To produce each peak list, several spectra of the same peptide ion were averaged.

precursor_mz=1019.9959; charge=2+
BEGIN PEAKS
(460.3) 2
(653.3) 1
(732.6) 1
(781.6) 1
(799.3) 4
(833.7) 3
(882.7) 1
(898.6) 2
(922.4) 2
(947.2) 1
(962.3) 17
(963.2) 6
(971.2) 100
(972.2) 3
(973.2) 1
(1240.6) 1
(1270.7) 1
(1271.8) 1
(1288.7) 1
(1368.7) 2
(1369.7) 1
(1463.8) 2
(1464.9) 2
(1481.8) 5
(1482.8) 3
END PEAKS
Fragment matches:
1481.8 y14
1240.6 b11
1368.7 b12 +K
1463.8 y14-H2O
833.7 y16-H3PO4^2+
460.3 b4-H3PO4
1270.7 b12-H3PO4
971.2 prec-H3PO4^2+
1271.8 b12-H3PO4 13C
1369.7 b12 13C
1482.8 y14 13C
Putative peptide: KFS(ph)DPTGLSQVKPSNEPK
Certainty: uncertain
Lower-ranked matches: KFSDPT(ph)GLSQVKPSNEPK, outside chance; KFSDPTGLS(ph)QVKPSNEPK, outside chance

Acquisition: Source species: Plasmodium falciparum. Dissociation method: CID. MS2 resolution: low (0.5 m/z tolerance).